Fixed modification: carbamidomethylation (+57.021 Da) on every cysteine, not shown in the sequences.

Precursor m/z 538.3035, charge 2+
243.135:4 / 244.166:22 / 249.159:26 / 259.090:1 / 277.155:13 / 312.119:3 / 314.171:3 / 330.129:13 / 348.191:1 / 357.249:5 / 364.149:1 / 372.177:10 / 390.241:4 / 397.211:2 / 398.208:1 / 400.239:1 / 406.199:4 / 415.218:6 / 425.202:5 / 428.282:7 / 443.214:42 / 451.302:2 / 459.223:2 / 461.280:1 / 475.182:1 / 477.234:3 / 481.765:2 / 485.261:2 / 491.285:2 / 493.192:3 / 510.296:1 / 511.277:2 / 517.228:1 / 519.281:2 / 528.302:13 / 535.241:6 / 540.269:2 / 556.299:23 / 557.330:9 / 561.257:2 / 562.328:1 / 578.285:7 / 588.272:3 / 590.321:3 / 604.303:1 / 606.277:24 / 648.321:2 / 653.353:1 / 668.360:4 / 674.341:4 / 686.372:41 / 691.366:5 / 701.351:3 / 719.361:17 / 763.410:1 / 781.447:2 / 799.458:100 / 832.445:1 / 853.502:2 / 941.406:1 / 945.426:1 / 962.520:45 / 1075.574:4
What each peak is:
243.14  internal-LE
244.17  y2
249.16  a2
277.16  b2
312.12  internal-EEA-H2O
314.17  internal-EAI
330.13  internal-EEA
357.25  y3
372.18  internal-LEE
390.24  b3
406.20  internal-YLE
443.21  internal-LEEA
481.77  y8(2+)
491.29  a4
519.28  b4
535.24  internal-YLEE
557.33  y5
648.32  b5
668.36  y6-H2O
686.37  y6
691.37  a6
701.35  b6-H2O
719.36  b6
781.45  y7-H2O
799.46  y7
832.45  b7
962.52  y8
Candidates:
1. IYLEEAIPK | high
Mods: none
Elemental formula: C51H82N10O15
Calculated monoisotopic mass: 1074.5961 Da
Precursor mass error: -3.4 ppm
Matched intensity: 74%
Bonds covered: 7 of 8
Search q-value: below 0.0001
Measured neutral mass: 1074.592 Da
Order not shown by the fragments: P8-K9

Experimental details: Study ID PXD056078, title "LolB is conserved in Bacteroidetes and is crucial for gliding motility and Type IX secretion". Organism: Flavobacterium johnsoniae. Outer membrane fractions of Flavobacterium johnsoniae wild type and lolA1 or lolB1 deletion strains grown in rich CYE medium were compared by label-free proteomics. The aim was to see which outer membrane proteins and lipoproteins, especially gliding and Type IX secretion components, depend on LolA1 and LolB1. Digestion protease: trypsin. The spectra were recorded on timsTOF Pro.